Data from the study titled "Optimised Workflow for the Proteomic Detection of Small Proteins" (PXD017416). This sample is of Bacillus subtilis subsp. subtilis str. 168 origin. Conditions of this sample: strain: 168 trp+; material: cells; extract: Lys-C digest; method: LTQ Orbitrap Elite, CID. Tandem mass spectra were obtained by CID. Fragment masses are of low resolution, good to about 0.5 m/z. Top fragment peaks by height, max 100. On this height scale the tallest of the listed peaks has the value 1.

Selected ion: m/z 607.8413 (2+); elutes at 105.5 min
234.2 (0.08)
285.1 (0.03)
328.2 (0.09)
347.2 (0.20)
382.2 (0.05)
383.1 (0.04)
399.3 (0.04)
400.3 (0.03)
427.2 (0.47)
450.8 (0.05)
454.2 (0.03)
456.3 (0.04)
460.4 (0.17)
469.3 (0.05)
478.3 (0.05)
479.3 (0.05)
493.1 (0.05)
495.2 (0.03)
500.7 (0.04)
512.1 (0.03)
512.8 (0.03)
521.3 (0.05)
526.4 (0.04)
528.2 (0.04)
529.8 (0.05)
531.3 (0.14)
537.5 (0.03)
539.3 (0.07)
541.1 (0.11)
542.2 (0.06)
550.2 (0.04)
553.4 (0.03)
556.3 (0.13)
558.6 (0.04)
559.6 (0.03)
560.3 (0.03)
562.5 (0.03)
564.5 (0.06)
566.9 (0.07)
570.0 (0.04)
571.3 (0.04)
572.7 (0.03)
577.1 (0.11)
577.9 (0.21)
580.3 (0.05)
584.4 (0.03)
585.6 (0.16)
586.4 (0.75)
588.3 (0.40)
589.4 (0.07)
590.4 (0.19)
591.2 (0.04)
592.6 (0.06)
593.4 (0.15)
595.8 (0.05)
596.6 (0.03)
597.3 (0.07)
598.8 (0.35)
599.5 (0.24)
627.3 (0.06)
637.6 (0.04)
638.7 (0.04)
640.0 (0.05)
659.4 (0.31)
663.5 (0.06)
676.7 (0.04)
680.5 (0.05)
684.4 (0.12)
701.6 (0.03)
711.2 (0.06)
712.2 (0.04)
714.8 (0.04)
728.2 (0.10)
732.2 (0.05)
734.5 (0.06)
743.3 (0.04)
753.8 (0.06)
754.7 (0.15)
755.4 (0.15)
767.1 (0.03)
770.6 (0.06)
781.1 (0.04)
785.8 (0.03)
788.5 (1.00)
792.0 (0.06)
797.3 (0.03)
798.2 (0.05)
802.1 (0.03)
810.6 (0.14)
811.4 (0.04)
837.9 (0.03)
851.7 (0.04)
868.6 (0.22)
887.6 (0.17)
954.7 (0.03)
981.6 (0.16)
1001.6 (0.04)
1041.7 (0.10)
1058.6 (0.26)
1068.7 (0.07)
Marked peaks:
| m/z | ion |
|---|---|
| 234.2 | y2 |
| 347.2 | y3 |
| 460.4 | y4 |
| 531.3 | y5 |
| 588.3 | y6 |
| 659.4 | y7 |
| 788.5 | y8 |
| 887.6 | y9 |
| 1001.6 | y10 |
| 1058.6 | y11 |
| 328.2 | b3 |
| 427.2 | b4 |
| 556.3 | b5 |
| 627.3 | b6 |
| 684.4 | b7 |
| 755.4 | b8 |
| 868.6 | b9 |
| 981.6 | b10 |
| 1068.7 | b11 |
| 539.3 | b5-NH3 |
| 399.3 | a4 |
| 598.8 | precursor-H2O++ |
| 589.4 | y6 iso1 |
Possible peptides:
* [Carbamyl]-LGNVEAGAILSK (probable, 90%)
Molecular formula: C52H91N15O18; Monoisotopic mass: 1213.6667 Da; Bond coverage: 11 of 11; Order taken from the database: none